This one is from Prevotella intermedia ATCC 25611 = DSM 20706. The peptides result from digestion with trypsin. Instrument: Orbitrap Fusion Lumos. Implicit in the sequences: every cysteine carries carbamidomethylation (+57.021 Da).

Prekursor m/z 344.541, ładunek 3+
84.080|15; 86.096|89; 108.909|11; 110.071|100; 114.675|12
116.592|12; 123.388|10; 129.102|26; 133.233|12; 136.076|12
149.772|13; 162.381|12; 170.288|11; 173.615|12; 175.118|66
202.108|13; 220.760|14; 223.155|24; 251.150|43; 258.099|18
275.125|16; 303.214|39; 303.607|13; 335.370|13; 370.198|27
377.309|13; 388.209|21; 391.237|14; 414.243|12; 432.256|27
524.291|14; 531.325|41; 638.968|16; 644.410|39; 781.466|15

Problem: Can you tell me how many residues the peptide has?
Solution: Residues: 8.

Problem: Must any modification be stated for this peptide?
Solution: No modifications to list.

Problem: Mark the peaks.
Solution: 110.071 [imm(H)], 86.096 [imm(L/I)], 175.118 [y(1)], 251.150 [b(2)], 531.325 [y(4)], 303.214 [y(2)], 644.410 [y(5)], 432.256 [y(3)], 370.198 [b(3)-H2O], 223.155 [a(2)], 388.209 [b(3)], 275.125 [internal HH], 781.466 [y(6)], 84.080 [imm(K-NH3)], 391.237 [y(6)^2], 414.243 [y(3)-H2O]

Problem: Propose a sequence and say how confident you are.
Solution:
- LHHLVEKR (99%)